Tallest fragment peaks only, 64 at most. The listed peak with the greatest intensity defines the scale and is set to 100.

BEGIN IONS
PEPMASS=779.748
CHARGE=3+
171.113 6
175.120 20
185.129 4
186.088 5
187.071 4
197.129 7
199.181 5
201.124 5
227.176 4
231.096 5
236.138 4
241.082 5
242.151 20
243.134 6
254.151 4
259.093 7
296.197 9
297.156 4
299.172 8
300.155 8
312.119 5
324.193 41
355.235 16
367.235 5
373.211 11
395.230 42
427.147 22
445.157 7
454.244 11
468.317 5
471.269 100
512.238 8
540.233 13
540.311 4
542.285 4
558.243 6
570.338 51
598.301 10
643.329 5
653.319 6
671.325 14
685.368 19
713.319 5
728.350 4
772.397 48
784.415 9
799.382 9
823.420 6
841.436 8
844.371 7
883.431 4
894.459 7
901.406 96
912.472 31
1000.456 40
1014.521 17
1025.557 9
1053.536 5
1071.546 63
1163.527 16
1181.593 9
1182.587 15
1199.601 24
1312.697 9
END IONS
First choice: EEADILLGALLQGLESDVPAQR (confidence 99%)
PTMs: none
Theoretical neutral mass: 2336.2224 Da
Backbone bonds with an ion: 16 of 21
Protein: RsbT co-antagonist protein RsbRA (rsbRA, A0ABY3ZD38)
Observed mass: 2336.222 Da
Residues whose order the peaks leave open: A3-D4, L14-E15, P19-Q21
Ion assignments: 175.120 y1, 471.269 y4, 236.138 y4(2+), 570.338 y5, 685.368 y6, 772.397 y7, 1014.521 y9, 1071.546 y10, 1199.601 y11, 1312.697 y12, 259.093 b2, 445.157 b4, 558.243 b5, 671.325 b6, 784.415 b7, 841.436 b8, 912.472 b9, 1025.557 b10, 454.244 y4-NH3, 883.431 y8-H2O, 1053.536 y10-H2O, 1181.593 y11-H2O, 1182.587 y11-NH3, 241.082 b2-H2O, 312.119 b3-H2O, 427.147 b4-H2O, 540.233 b5-H2O, 653.319 b6-H2O, 823.420 b8-H2O, 894.459 b9-H2O, 231.096 a2, 643.329 a6, 171.113 internal LG, 185.129 internal AL, 186.088 internal QG, 187.071 internal AD, 197.129 internal VP, 199.181 internal IL-CO, 227.176 internal IL, 242.151 internal LQ, 243.134 internal LE, 297.156 internal PAQ, 299.172 internal LQG, 300.155 internal ADI, 355.235 internal LLQ

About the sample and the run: Species: Streptomyces rimosus subsp. rimosus. Sample details: material: cells. Digestion enzyme: trypsin. These spectra were measured on Q Exactive HF. Charge deconvolution was applied to those fragments whose charge was readable.